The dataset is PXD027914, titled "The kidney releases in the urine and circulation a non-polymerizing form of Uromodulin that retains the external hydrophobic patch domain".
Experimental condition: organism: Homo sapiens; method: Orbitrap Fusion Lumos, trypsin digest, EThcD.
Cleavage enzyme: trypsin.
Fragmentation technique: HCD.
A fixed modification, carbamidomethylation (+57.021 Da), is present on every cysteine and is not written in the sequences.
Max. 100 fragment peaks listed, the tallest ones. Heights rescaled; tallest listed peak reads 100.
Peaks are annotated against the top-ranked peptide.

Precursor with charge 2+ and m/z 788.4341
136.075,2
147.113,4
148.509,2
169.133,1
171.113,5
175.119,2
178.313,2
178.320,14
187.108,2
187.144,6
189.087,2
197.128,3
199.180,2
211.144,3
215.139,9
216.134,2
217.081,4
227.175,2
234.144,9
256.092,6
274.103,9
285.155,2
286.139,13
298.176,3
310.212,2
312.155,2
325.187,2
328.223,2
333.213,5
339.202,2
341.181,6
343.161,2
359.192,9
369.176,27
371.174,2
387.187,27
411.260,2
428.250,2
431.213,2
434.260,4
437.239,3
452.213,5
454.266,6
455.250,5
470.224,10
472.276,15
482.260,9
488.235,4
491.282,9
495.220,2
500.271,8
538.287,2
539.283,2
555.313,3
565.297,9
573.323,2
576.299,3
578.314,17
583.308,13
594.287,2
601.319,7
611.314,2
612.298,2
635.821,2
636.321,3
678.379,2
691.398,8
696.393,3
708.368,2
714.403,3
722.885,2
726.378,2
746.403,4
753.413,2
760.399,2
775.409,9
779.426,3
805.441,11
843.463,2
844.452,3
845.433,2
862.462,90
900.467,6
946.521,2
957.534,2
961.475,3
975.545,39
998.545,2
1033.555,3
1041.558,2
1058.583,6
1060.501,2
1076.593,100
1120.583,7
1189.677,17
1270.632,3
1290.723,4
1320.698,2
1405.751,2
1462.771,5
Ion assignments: 147.113 = y1, 171.113 = b2, 187.108 = int. VS, 187.144 = int. TI-CO, 189.087 = int. DT-CO, 197.128 = int. TI-H2O, 215.139 = int. TI, 216.134 = y2-H2O, 217.081 = int. DT, 234.144 = y2, 256.092 = int. GDT-H2O, 274.103 = int. GDT, 285.155 = int. IGN, 286.139 = b3, 310.212 = int. ITI-H2O, 328.223 = int. ITI, 333.213 = y3, 359.192 = a4, 369.176 = b4-H2O, 387.187 = b4, 431.213 = int. DTIT, 434.260 = y4, 472.276 = a5, 482.260 = b5-H2O, 491.282 = y5, 500.271 = b5, 573.323 = a6, 578.314 = y6, 583.308 = b6-H2O, 601.319 = b6, 691.398 = y7, 696.393 = b7-H2O, 714.403 = b7, 722.885 = y15-H2O++, 753.413 = b8-H2O, 779.426 = prec-H2O++, 805.441 = y8, 844.452 = y9-H2O, 845.433 = y9-NH3, 862.462 = y9, 957.534 = y10-H2O, 975.545 = y10, 998.545 = b10, 1058.583 = y11-H2O, 1076.593 = y11, 1189.677 = y12, 1290.723 = y13, 1405.751 = y14, 1462.771 = y15
Candidate: IGDTITIGNLSGTVSK, probability 0.99
Modified residues: none | Theoretical neutral mass: 1574.8516 Da | Error: +1.3 ppm | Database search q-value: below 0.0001 | Measured neutral mass: 1574.854 Da